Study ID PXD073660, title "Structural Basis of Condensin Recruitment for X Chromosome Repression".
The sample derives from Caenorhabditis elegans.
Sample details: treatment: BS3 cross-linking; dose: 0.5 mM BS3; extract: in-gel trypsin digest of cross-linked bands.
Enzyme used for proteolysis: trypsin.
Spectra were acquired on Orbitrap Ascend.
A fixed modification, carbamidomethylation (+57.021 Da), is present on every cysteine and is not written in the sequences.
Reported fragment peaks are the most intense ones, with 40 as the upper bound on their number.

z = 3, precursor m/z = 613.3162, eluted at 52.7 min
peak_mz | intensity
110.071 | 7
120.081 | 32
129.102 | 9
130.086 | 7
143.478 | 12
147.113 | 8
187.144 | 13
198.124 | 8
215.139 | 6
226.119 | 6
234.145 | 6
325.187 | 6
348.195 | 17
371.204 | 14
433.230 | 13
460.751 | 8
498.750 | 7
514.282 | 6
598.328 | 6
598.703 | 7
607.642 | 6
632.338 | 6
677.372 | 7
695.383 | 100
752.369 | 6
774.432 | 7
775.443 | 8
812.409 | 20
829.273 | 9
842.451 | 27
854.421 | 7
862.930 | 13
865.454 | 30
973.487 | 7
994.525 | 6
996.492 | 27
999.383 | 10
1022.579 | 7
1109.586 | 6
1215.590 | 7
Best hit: LTASHINQMFPNIHSK
Probability: 99%
Modified residues: none | Formula: C81H128N24O23S | Calculated monoisotopic mass: 1836.9305 Da | Error: -2.0 ppm | Backbone bonds with an ion: 10 of 15 | Species: Caenorhabditis elegans | Measured neutral mass: 1836.927 Da | Order taken from the database: A3-I6, N7-Q8, N12-I13
Ions assigned: {"695.383": "y6", "120.081": "Imm-F", "865.454": "b8", "842.451": "y7", "996.492": "b9", "812.409": "y14^2+", "348.195": "y6^2+", "371.204": "y3", "433.230": "b8^2+", "187.144": "a2", "862.930": "y15^2+", "129.102": "y1-H2O", "147.113": "y1", "130.086": "y1-NH3", "973.487": "y8", "854.421": "y15-NH3^2+", "498.750": "b9^2+", "110.071": "Imm-H", "1215.590": "y10", "677.372": "y6-H2O", "325.187": "int(PNI)", "215.139": "b2", "607.642": "precursor-NH3^3+", "234.145": "y2", "598.328": "y5"}